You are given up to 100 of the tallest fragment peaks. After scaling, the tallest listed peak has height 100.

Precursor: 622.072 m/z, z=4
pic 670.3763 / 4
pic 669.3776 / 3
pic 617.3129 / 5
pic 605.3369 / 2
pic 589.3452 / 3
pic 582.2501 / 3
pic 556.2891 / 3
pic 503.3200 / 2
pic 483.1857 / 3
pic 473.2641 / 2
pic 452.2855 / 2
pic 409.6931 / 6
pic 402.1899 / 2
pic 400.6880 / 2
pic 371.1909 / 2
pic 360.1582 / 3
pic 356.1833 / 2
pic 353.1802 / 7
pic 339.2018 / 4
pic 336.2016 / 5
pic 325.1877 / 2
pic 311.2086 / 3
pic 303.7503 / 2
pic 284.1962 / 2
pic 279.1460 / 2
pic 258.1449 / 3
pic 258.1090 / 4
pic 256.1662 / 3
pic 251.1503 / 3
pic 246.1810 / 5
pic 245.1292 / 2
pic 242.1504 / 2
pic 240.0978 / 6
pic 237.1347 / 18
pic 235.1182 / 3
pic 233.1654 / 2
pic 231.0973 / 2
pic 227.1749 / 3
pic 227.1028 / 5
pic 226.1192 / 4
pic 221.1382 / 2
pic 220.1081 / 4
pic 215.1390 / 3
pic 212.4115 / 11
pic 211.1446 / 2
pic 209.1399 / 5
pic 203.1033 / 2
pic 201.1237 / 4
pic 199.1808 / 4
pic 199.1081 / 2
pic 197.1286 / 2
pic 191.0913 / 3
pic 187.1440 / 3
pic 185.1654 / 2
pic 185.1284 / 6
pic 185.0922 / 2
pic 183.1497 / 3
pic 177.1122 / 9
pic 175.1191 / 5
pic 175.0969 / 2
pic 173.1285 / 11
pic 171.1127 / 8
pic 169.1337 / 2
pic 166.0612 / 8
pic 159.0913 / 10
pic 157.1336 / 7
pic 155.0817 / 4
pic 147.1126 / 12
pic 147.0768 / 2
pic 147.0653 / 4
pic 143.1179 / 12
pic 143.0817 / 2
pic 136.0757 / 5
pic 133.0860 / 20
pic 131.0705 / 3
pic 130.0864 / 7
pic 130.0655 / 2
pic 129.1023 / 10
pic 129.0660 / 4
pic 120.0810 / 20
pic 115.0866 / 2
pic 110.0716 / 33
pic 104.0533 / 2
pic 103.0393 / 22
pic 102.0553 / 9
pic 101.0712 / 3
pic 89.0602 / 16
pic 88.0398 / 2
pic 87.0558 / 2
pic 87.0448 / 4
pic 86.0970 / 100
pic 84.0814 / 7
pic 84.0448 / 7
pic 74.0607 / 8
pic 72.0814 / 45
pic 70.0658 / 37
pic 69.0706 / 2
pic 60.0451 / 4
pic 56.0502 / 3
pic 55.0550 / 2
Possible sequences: {"VHVHTEDPGAIIHWGGEFGSLVK": "90%"}
Modifications: none | Elemental formula: C114H169N31O32 | Bond coverage: 8 of 22 | Order not shown by the fragments: V1-H2, T5-E6, P8-F18, G19-L21
Peak identities: Imm-L/I at 86.0970, Imm-V at 72.0814, Imm-P at 70.0658, Imm-H at 110.0716, Imm-F at 120.0810, b2 at 237.1347, y1 at 147.1126, int SL-CO at 173.1285, Imm-W at 159.0913, y1-H2O at 129.1023, Imm-E at 102.0553, y1++ at 74.0607, Imm-K-NH3 at 84.0814, int AI-CO at 157.1336, Imm-E-H2O at 84.0448, y1-NH3 at 130.0864, b7++ at 409.6931, int AI at 185.1284, a2 at 209.1399, b3 at 336.2016, y2 at 246.1810, int PGAI at 339.2018, int GA at 129.0660, Imm-S at 60.0451, int PG at 155.0817, int SL at 201.1237, int II-CO at 199.1808, int PGA at 226.1192, b6+++ at 235.1182, int II at 227.1749, int GSL at 258.1449, b5-H2O at 556.2891, int GA-CO at 101.0712, y4-NH3++ at 215.1390, int IH at 251.1503, int PGAIIH at 589.3452, int HTED at 483.1857, int PGAII at 452.2855, int GAI at 242.1504, b4 at 473.2641, Imm-D at 88.0398, int TE at 231.0973, int TE-CO at 203.1033, y5 at 503.3200, b7-H2O++ at 400.6880

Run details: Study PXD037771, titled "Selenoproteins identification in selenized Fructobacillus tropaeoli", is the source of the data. Organism: Fructobacillus tropaeoli. Conditions of this sample: strain: CRL 2034; material: cell-free extract; medium: MRSf; time: 24 h growth; extract: size-exclusion chromatography selenium peak fraction, trypsin digest. Proteins were subjected to digestion with trypsin. Spectra from Q Exactive HF, fragmentation method HCD.